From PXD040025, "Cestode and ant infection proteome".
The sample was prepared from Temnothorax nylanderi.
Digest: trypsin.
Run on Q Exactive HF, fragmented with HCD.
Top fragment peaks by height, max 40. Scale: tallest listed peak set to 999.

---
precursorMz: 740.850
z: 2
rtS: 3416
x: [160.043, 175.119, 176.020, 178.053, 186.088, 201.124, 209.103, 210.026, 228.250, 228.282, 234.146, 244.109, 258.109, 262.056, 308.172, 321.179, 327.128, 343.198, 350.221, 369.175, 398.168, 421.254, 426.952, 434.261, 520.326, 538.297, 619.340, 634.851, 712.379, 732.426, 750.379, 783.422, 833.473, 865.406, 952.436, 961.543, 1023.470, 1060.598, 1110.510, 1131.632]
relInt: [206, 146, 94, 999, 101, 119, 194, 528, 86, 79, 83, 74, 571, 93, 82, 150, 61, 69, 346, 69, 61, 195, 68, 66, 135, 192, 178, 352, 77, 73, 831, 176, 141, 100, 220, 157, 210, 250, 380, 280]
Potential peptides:
1) AADLSASDPDYSIR (confidence 99%)
Modifications: none | Monoisotopic mass: 1479.6842 Da | Intensity explained: 32% | Bond coverage: 8 of 13
Fragment ions: 175.12: y1 | 258.11: b3 | 538.30: y4 | 750.38: y6 | 865.41: y7 | 952.44: y8 | 1023.47: y9 | 1110.51: y10